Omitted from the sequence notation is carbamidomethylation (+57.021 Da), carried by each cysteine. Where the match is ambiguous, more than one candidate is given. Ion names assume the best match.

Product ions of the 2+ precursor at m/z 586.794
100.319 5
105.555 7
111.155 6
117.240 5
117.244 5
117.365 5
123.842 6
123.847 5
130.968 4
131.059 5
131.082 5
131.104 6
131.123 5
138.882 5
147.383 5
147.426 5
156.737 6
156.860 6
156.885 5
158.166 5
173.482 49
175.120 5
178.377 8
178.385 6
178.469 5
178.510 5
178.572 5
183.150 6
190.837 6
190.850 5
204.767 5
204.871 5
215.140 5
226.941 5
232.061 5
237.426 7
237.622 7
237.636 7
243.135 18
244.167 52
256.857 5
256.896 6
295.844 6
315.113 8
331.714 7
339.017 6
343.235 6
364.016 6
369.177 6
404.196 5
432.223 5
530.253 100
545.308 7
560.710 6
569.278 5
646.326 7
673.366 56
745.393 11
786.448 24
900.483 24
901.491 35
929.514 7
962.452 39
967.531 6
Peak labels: {"244.167": "y2", "404.196": "y3", "646.326": "y5", "745.393": "y6", "962.452": "y8", "530.253": "y9(2+)", "183.150": "a2", "315.113": "int(PGC)"}
Putative IDs:
1. LPGCVEICPK (0.99)
Modifications: only the fixed ones
Molecular formula: C50H85N13O15S2
Intensity explained: 32%
Bonds covered: 6 of 9
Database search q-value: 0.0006
Species: Nitratidesulfovibrio vulgaris
Precursor neutral mass: 1171.573 Da
Order not fixed by the main ion series: G3-C4, E6-I7, P9-K10

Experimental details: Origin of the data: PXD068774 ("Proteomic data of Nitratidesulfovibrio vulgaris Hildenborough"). The biological material was derived from Nitratidesulfovibrio vulgaris str. Hildenborough. Experimental condition: strain: Hildenborough DSM 644; material: whole cell pellet; treatment: no sulfamethoxazole; dose: 0 µM; medium: hydrogen, acetate, sulfate; time: day 31, late stationary phase; extract: tryptic digest of crude extract. Proteins were proteolysed with trypsin. Acquisition: HCD on Orbitrap Fusion.